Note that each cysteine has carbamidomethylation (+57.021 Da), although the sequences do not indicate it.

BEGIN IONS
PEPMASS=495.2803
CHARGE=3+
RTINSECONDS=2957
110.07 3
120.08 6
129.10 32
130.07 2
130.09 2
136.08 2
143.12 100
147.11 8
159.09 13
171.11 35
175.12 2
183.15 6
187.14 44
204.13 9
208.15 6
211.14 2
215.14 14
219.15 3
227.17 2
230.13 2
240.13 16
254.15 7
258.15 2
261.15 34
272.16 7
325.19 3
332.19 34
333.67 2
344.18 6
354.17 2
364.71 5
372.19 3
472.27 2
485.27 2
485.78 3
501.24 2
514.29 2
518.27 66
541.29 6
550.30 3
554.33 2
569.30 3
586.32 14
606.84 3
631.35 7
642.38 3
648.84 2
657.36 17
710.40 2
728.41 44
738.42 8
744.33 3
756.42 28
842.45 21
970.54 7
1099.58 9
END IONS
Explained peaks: 147.11 y1 +K, 204.13 y2 +G, 261.15 y3 +G, 332.19 y4 +A, 518.27 y5 +W, 631.35 y6 +L, 728.41 y7 +P, 842.45 y8 +N, 970.54 y9 +K, 485.78 y9^2+, 1099.58 y10 +E, 550.30 y10^2+, 606.84 y11^2+ +L, 657.36 y12^2+ +T, 171.11 b2 +AV, 272.16 b3 +T, 514.29 b5 +LE, 642.38 b6 +K, 756.42 b7 +N, 129.10 y1-H2O, 130.09 y1-NH3, 501.24 y5-NH3, 541.29 y10-H2O^2+, 648.84 y12-NH3^2+, 254.15 b3-H2O, 738.42 b7-H2O, 143.12 a2, 183.15 internal-PL-CO, 187.14 internal-TL-CO, 211.14 internal-PL, 215.14 internal-TL, 240.13 internal-EK-H2O, 258.15 internal-EK, 325.19 internal-NPL, 344.18 internal-TLE, 354.17 internal-EKN-H2O, 372.19 internal-EKN, 472.27 internal-TLEK, 159.09 immonium W
Candidates: {"AVTLEKNPLWAGGK": 0.99}
Modifications: none; Calculated mass: 1482.8195 Da; Protein: Dipeptide/oligopeptide ABC transporter periplasmic protein (RAM_41245, A0A9R0P5V1); Species: Amycolatopsis mediterranei; Precursor neutral mass: 1482.819 Da

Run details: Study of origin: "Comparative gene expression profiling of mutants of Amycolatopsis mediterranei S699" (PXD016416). Sample source (organism): Amycolatopsis mediterranei S699. Experimental condition: material: cells. Proteins were cut into peptides with trypsin. Instrument used: Q Exactive.